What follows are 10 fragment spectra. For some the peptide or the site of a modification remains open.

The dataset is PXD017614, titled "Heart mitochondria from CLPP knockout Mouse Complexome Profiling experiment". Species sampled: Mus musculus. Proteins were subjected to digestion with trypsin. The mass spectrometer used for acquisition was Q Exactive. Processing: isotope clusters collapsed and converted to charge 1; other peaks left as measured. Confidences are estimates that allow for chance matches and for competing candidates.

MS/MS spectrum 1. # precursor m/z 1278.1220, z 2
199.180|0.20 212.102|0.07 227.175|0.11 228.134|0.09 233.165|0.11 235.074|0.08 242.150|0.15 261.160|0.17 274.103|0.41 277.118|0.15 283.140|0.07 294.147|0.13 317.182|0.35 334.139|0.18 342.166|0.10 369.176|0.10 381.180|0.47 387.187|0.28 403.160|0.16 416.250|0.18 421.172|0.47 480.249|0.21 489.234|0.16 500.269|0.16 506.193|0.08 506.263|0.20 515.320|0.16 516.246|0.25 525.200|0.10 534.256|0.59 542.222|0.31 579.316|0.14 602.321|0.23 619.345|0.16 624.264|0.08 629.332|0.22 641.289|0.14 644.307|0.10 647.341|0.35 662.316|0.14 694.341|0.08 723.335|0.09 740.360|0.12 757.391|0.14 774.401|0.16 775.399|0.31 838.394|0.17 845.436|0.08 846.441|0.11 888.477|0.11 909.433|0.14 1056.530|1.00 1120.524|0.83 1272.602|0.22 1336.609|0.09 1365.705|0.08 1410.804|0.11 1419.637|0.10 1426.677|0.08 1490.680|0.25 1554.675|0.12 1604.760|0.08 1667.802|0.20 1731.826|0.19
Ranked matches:
- LISGEFIGALAM[Oxidation]SEPNAGSDVVSM[Oxidation]K (secure)
Modified residues: oxidation on M12 and oxidation on M24; Calculated mass: 2554.2295 Da; Taxon: Mus musculus
Assignments:
a2: 199.180
b2: 227.175
internal IGA: 242.150
internal SGE: 274.103
y2-NH3: 277.118
internal PNA: 283.140
y2: 294.147
y3-CH4SO: 317.182
internal GEF: 334.139
y3: 381.180
internal ISGE: 387.187
y4-CH4SO: 416.250
internal SGEF: 421.172
y4: 480.249
b5: 500.269
y5-CH4SO: 515.320
internal PNAGSD: 542.222
y5: 579.316
a6: 619.345
b6-H2O: 629.332
b6: 647.341
y6: 694.341
y8-CH4SO: 774.401
y8: 838.394
y9-CH4SO: 845.436
b9: 888.477
y9: 909.433
y11-CH4SO: 1056.530
y11: 1120.524
y13-CH4SO: 1272.602
y13: 1336.609
y14-CH4SO: 1419.637
y15-CH4SO: 1490.680
y15: 1554.675
y18-CH4SO: 1731.826

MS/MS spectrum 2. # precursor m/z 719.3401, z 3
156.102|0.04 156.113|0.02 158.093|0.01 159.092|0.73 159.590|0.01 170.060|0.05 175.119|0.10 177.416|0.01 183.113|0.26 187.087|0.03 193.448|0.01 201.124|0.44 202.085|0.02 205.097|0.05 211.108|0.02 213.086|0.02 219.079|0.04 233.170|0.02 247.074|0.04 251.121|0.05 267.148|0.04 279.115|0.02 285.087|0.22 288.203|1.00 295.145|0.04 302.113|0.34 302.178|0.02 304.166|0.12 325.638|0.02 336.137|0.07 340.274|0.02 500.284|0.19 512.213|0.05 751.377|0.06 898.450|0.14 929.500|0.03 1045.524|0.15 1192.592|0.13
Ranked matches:
- EVWDMFGVFFFNHPDLR (probable)
Modified residues: none; Calculated mass: 2154.9986 Da; Taxon: Mus musculus
Assignments:
y1-NH3: 158.093
imm. W: 159.092
y1: 175.119
a2: 201.124
internal FG: 205.097
b2-H2O: 211.108
internal PD: 213.086
internal DM-CO: 219.079
internal DM: 247.074
internal MF-CO: 251.121
internal FF-CO: 267.148
internal MF: 279.115
y2: 288.203
internal FF: 295.145
internal WD: 302.113
internal FGV: 304.166
internal MFG: 336.137
y4: 500.284
b4-H2O: 512.213
y6: 751.377
y7: 898.450
y8: 1045.524
y9: 1192.592

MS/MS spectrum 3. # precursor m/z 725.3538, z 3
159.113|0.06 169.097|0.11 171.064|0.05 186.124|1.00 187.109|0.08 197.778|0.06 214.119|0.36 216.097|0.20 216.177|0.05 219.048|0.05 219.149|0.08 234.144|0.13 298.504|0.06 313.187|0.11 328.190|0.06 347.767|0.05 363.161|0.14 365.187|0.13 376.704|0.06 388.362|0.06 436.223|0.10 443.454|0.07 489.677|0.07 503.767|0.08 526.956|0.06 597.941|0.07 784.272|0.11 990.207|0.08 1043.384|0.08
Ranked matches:
- NVVSQFVSSM[Oxidation]SASADVLAMSK (probable)
Modified residues: oxidation on M10; Calculated mass: 2173.0395 Da; Taxon: Mus musculus
Assignments:
internal VS-CO: 159.113
internal VS-H2O: 169.097
a2: 186.124
internal VS: 187.109
b2: 214.119
internal SQ: 216.097
y2: 234.144
b3: 313.187
y3: 365.187
y4: 436.223

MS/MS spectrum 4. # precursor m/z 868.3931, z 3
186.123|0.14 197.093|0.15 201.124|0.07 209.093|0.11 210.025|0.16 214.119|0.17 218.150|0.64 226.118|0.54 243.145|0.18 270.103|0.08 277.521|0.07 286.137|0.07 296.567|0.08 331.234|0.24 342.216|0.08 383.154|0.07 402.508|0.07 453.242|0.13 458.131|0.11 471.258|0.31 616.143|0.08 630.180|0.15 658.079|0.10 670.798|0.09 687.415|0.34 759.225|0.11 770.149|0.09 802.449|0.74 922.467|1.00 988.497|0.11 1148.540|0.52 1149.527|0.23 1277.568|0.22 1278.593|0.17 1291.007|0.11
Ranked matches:
- VNKEC[Carbamidomethyl]C[Carbamidomethyl]HGDLLEC[Carbamidomethyl]ADDRAELAK (probable)
Modified residues: carbamidomethylation on C5, carbamidomethylation on C6 and carbamidomethylation on C13; Calculated mass: 2602.1574 Da; Taxon: Mus musculus
Assignments:
a2: 186.123
b2-NH3: 197.093
y2-NH3: 201.124
b2: 214.119
y2: 218.150
internal NK: 243.145
internal GDL: 286.137
y3: 331.234
b3: 342.216
b4-H2O: 453.242
internal C[Carbamidomethyl]C[Carbamidomethyl]H: 458.131
b4: 471.258
y6: 687.415
y7: 802.449
y9: 988.497
y10: 1148.540
y11: 1277.568

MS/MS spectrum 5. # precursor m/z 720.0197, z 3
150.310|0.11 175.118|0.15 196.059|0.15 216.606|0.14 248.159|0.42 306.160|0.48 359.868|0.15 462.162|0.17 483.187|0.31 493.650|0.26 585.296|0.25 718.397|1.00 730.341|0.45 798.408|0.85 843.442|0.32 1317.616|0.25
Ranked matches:
- ERVEAVNM[Oxidation]AEGIIHDTETK (uncertain)
Assignments:
y2: 248.159
internal NM[Oxidation]AE: 462.162
internal HDTE: 483.187
b5: 585.296
y6: 730.341
b7: 798.408

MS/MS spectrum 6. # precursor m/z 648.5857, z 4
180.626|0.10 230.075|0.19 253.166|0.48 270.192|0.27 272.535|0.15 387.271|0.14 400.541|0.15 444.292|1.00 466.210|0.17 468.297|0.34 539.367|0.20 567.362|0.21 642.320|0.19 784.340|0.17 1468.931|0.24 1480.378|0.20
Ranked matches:
- IRPTVQEDGGDVIYRGFEDGIVR (uncertain)
Assignments:
internal DGG: 230.075
b2-NH3: 253.166
b2: 270.192
y3: 387.271
y4: 444.292
b4: 468.297
a5: 539.367
b5: 567.362

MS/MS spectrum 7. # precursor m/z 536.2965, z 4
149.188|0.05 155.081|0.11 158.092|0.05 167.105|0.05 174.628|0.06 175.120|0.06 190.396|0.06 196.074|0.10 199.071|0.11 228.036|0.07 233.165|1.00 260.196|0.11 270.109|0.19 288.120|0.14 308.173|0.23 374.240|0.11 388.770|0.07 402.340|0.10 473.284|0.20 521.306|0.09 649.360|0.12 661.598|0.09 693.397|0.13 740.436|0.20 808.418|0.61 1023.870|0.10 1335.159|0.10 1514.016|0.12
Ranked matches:
- GIHVEIPGAQAESLGPLQVAR (probable)
Modified residues: none; Calculated mass: 2141.1593 Da
Assignments:
y1-NH3: 158.092
y1: 175.120
b3: 308.173
y4: 473.284
b6: 649.360
y7: 740.436

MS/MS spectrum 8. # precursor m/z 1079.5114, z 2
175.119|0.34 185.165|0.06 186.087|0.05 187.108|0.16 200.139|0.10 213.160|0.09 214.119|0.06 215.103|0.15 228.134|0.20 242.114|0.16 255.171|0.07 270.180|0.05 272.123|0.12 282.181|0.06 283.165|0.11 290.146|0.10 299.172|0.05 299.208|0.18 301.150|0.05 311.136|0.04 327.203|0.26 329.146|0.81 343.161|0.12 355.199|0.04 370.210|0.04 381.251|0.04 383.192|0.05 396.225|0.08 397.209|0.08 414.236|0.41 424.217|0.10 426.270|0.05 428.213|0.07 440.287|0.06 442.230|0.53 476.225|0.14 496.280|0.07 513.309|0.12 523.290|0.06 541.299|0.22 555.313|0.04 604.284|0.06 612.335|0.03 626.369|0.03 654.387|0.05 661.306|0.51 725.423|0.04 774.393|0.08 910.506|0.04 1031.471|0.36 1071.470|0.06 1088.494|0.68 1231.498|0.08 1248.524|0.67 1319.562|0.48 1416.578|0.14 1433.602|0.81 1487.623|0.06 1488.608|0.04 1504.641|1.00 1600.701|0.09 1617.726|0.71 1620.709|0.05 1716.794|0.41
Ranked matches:
- DVGGIVLANAC[Carbamidomethyl]GPC[Carbamidomethyl]IGQWDR (secure)
Modified residues: carbamidomethylation on C11 and carbamidomethylation on C14; Calculated mass: 2157.0095 Da; Taxon: Mus musculus
Assignments:
y1: 175.119
internal IV-CO: 185.165
internal AN: 186.087
a2: 187.108
internal IV: 213.160
internal VGG: 214.119
b2: 215.103
internal GGI: 228.134
internal GIV: 270.180
b3: 272.123
y2: 290.146
internal LAN: 299.172
a4: 301.150
b4-H2O: 311.136
internal VGGI: 327.203
b4: 329.146
internal LANA: 370.210
a5: 414.236
b5-H2O: 424.217
b5: 442.230
y3: 476.225
b6-H2O: 523.290
b6: 541.299
y4: 604.284
b7: 654.387
y5: 661.306
b8: 725.423
y6: 774.393
b10: 910.506
y8: 1031.471
y9-NH3: 1071.470
y9: 1088.494
y10-NH3: 1231.498
y10: 1248.524
y11: 1319.562
y12-NH3: 1416.578
y12: 1433.602
y13-NH3: 1487.623
y13: 1504.641
y14-NH3: 1600.701
y14: 1617.726
y15: 1716.794

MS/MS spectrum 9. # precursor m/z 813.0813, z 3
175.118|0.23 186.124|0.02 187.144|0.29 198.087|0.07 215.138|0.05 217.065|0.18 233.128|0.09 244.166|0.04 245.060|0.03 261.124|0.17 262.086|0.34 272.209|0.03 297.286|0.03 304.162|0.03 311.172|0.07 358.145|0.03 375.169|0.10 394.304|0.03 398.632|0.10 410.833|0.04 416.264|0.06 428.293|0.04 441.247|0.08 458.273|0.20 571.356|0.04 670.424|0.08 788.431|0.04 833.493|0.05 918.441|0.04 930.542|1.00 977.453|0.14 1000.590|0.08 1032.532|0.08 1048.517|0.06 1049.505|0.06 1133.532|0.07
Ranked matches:
- M[Oxidation]NLGVGAYRDDNGKPYVLPSVR (probable)
Modified residues: oxidation on M1; Calculated mass: 2436.2220 Da; Taxon: Mus musculus
Assignments:
y1: 175.118
internal GK: 186.124
b2-CH4SO: 198.087
internal PY-CO: 233.128
b2-NH3: 245.060
internal PY: 261.124
b2: 262.086
b3-CH4SO: 311.172
b3-NH3: 358.145
b3: 375.169
y4-NH3: 441.247
y4: 458.273
y5: 571.356
y6: 670.424
y7: 833.493
y8: 930.542

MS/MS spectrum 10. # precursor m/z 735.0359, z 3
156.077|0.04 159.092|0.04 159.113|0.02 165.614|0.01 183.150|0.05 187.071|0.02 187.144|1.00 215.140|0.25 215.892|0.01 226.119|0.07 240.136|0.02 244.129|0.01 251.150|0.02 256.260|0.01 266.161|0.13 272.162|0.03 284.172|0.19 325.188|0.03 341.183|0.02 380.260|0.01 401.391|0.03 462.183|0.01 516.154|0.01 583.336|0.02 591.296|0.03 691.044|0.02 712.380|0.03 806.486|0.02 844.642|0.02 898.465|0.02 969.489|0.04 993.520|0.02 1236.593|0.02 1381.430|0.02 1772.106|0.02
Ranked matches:
- TLGSVGEPINHEAWEWLHK (probable)
Modified residues: none; Calculated mass: 2202.0858 Da; Taxon: Mus musculus
Assignments:
imm. W: 159.092
internal GE: 187.071
a2: 187.144
b2: 215.140
internal GSV-H2O: 226.119
internal GSV: 244.129
internal LH: 251.150
y2-H2O: 266.161
b3: 272.162
y2: 284.172
internal PIN: 325.188
b4-H2O: 341.183
y4: 583.336
y5: 712.380
y6: 898.465
y7: 969.489